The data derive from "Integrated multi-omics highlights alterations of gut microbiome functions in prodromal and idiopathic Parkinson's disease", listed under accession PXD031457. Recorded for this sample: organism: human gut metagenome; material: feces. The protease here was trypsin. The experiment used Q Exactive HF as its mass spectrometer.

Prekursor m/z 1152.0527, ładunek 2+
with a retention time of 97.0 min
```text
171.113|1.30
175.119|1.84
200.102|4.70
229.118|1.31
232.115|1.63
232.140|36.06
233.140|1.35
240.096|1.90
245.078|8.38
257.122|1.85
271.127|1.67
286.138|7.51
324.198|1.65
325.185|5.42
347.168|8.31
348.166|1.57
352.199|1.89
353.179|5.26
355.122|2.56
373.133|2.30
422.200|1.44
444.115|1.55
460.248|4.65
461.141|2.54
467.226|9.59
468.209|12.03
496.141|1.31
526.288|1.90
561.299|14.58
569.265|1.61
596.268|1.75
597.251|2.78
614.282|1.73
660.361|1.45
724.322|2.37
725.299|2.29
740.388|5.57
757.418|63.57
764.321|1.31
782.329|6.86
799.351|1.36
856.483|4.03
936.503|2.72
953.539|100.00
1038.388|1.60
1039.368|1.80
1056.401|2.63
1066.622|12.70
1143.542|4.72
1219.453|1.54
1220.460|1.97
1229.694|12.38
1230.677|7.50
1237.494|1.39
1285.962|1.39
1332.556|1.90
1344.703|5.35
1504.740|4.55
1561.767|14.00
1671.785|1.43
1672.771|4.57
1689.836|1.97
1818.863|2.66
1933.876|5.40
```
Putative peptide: QAGLDEQGC[Carbamidomethyl]DYIPVPVTIDGR
P(correct): 99%
Close rivals: none
PTMs: carbamidomethylation on C9
Monoisotopic mass: 2302.0900 Da
Share of listed intensity explained: 95%
Observed mass: 2302.091 Da
Fragment annotation:
171.113	int GL
175.119	y1+
200.102	b2+
229.118	int LD
232.140	y2+
233.140	y2+ M+1
240.096	b3-NH3+
245.078	int DE
257.122	b3+
286.138	int GLD
347.168	y3+
348.166	y3+ M+1
352.199	b4-H2O+
353.179	b4-NH3+
355.122	int DEQ-H2O
373.133	int DEQ
460.248	y4+
461.141	int QGC[Carbamidomethyl]D
467.226	b5-H2O+
468.209	b5-NH3+
496.141	int GC[Carbamidomethyl]DY
526.288	int PVTID
561.299	y5+
596.268	b6-H2O+
597.251	b6-NH3+
614.282	b6+
660.361	y6+
724.322	b7-H2O+
725.299	b7-NH3+
740.388	y7-NH3+
757.418	y7+
782.329	b8-NH3+
799.351	b8+
856.483	y8+
936.503	y9-NH3+
953.539	y9+
1056.401	b10-H2O+
1066.622	y10+
1143.542	parent-NH3++
1219.453	b11-H2O+
1220.460	b11-NH3+
1229.694	y11+
1230.677	y11+ M+1
1237.494	b11+
1332.556	b12-H2O+
1344.703	y12+
1504.740	y13+
1561.767	y14+
1671.785	y15-H2O+
1672.771	y15-NH3+
1689.836	y15+
1818.863	y16+
1933.876	y17+